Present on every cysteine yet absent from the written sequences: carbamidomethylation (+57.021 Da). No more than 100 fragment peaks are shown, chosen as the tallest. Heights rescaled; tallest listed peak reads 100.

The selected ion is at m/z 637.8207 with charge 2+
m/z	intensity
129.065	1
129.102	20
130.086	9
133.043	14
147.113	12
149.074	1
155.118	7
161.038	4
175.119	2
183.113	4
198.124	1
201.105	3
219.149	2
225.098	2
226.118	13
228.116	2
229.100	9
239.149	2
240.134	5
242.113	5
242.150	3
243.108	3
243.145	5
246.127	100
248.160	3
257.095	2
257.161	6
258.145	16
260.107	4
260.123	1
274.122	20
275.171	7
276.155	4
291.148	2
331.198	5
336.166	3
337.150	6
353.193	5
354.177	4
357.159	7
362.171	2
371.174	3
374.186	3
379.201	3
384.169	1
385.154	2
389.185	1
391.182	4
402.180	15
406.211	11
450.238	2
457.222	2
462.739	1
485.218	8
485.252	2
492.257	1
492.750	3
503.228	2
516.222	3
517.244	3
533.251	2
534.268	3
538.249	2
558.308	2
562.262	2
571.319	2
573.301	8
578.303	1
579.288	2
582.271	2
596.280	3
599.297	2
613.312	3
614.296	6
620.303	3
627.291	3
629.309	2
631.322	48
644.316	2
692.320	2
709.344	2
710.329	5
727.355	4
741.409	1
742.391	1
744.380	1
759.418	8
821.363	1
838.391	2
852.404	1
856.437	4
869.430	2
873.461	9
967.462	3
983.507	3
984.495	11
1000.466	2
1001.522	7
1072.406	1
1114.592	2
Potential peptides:
- CLQNKPQMQK | 0.99
Theoretical neutral mass: 1273.6271 Da | Source protein: Disintegrin and metalloproteinase domain-containing protein 32 (ADAM32, Q8TC27) | Location: 378-387 | Species: Homo sapiens | Measured neutral mass: 1273.627 Da | Order taken from the database: none
Annotated peaks: y1-H2O (129.102), y1-NH3 (130.086), a1 (133.043), y1 (147.113), internal PQ-CO (198.124), internal PQ (226.118), internal LQ (242.150), internal QN (243.108), internal NK (243.145), a2 (246.127), y2-H2O (257.161), y2-NH3 (258.145), internal QM (260.107), b2 (274.122), y2 (275.171), internal PQM (357.159), a3 (374.186), b3-H2O (384.169), b3-NH3 (385.154), y3-NH3 (389.185), b3 (402.180), y3 (406.211), internal PQMQ (485.218), internal KPQM (485.252), y8-NH3²⁺ (492.750), b4 (516.222), y4-NH3 (517.244), y4 (534.268), y5-NH3 (614.296), b5-NH3 (627.291), precursor-NH3²⁺ (629.309), y5 (631.322), b5 (644.316), y6-NH3 (742.391), y6 (759.418), b7-NH3 (852.404), y7-NH3 (856.437), b7 (869.430), y7 (873.461), y8-NH3 (984.495), b8 (1000.466), y8 (1001.522), y9 (1114.592)

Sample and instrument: The specimen is from Homo sapiens. Recorded for this sample: clinical group: histologically normal; time: adult; material: testis; extract: basic reversed-phase peptide fractionation; method: basic reversed-phase fractionation, LTQ Orbitrap Elite; fraction: 20. The proteins were cleaved with trypsin. Peptides were fragmented with HCD.